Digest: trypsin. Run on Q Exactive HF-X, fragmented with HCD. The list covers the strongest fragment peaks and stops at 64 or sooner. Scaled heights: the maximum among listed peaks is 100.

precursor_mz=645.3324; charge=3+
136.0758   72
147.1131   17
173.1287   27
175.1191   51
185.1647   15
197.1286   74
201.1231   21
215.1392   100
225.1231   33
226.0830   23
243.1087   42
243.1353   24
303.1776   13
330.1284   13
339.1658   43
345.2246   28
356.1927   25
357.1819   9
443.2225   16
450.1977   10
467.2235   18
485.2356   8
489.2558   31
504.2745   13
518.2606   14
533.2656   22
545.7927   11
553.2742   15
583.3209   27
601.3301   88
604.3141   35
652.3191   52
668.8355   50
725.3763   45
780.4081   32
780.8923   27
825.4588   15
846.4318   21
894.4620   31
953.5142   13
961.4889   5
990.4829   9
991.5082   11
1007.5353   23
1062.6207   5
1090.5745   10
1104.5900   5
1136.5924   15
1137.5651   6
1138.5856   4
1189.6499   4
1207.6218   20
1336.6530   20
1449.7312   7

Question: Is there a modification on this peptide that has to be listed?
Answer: No, none.

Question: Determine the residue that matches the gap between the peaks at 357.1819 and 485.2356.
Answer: Gap: 128.0537 | Match: glutamine (Q) | Residue mass: 128.0586

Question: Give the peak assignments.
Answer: 175.12 (y(1) +R) | 303.18 (y(2) +Q) | 489.26 (y(3) +W) | 652.32 (y(4) +Y) | 780.41 (y(5) +K) | 894.46 (y(6) +N) | 1007.54 (y(7) +L) | 504.27 (y(7)++) | 1136.59 (y(8) +E) | 1207.62 (y(9) +A) | 604.31 (y(9)++) | 1336.65 (y(10) +E) | 668.84 (y(10)++) | 1449.73 (y(11) +I) | 725.38 (y(11)++) | 846.43 (y(13)++ +NQ) | 243.14 (b(2) +EL) | 357.18 (b(3) +N) | 485.24 (b(4) +Q) | 780.89 (y(12)-NH3++) | 225.12 (b(2)-H2O) | 339.17 (b(3)-H2O) | 467.22 (b(4)-H2O) | 215.14 (a(2)) | 243.11 (int(NQ)) | 330.13 (int(EAE)) | 356.19 (int(LNQ)) | 136.08 (imm Y)

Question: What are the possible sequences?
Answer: ELNQIEAELNKYWQR
Confidence in the match: near certain

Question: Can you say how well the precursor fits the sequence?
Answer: Calculated m/z: 645.3304; error: +3.1 ppm.

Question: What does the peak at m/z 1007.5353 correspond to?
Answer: It is y(7) at m/z 1007.5353: the last 7 residues (LNKYWQR), charge 1+.

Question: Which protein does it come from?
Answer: Nucleoporin NUP188 (Nup188, Q6ZQH8), residues 28 to 42.